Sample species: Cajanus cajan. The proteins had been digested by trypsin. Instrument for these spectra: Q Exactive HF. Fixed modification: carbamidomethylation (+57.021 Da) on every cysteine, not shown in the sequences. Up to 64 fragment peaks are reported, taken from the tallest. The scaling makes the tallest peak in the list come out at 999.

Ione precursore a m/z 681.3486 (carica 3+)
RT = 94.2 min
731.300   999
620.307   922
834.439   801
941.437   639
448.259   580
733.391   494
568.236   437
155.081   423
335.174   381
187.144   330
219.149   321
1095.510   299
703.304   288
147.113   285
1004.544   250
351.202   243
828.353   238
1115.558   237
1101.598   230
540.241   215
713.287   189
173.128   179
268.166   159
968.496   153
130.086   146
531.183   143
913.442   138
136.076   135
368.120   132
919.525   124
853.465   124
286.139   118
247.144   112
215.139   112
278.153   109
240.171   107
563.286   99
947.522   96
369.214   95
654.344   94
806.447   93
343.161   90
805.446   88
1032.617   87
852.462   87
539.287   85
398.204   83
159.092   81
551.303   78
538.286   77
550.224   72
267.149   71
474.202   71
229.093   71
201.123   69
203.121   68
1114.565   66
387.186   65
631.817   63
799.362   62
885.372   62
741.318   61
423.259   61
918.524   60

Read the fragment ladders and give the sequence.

Precursor: m/z 681.3486; charge: 3+; neutral mass: 2041.024 Da.

y ions read from the C-terminal end; the starting point is water plus a proton (19.018):
y1 147.113: +128.095 = K
y2 278.153: +131.040 = M
y3 335.174: +57.021 = G
y4 448.259: +113.085 = L/I
y5 563.286: +115.027 = D
y6 620.307: +57.021 = G
y7 733.391: +113.084 = L/I
y8 834.439: +101.048 = T
y9 947.522: +113.083 = L/I
y10 1004.544: +57.022 = G
y11 1101.598: +97.054 = P
Taking the last y ion from MH+ leaves 940.43 = a gap of unknown composition

With a proton (1.007) as the starting point, the b ladder from the N-terminus reads:
b2 201.123: +200.116 = perhaps L/I + S, or T + V (order unknown)
b? 568.236: +367.113 = a gap of unknown composition
b? 731.300: +163.064 = Y
b? 828.353: +97.053 = P
b? 941.437: +113.084 = L/I
b? 1095.510: +154.073 = perhaps G + P (order unknown)

Sequence with mass gaps: [200.116][367.113]YPLPGLTLGDLGMK. I and L are not distinguished.

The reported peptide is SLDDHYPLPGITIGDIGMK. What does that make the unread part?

200.116: SL, 200.116 by calculation
367.113: DDH, 367.113 by calculation
The whole peptide comes to 2041.019 Da, against 2041.024 measured.

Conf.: 0.99
Marked peaks: 147.113 (y1) | 278.153 (y2) | 335.174 (y3) | 448.259 (y4) | 563.286 (y5) | 620.307 (y6) | 733.391 (y7) | 834.439 (y8) | 947.522 (y9) | 1004.544 (y10) | 1101.598 (y11) | 551.303 (y11++) | 201.123 (b2) | 568.236 (b5) | 731.300 (b6) | 828.353 (b7) | 941.437 (b8) | 1095.510 (b10) | 130.086 (y1-NH3) | 550.224 (b5-H2O) | 713.287 (b6-H2O) | 173.128 (a2) | 540.241 (a5) | 703.304 (a6) | 913.442 (a8) | 155.081 (int PG) | 187.144 (int IT-CO) | 215.139 (int IT) | 268.166 (int LPG) | 286.139 (int IGD) | 343.161 (int GDIG) | 368.120 (int DDH) | 369.214 (int PGIT) | 387.186 (int TIGD) | 531.183 (int DDHY) | 136.076 (imm. Y)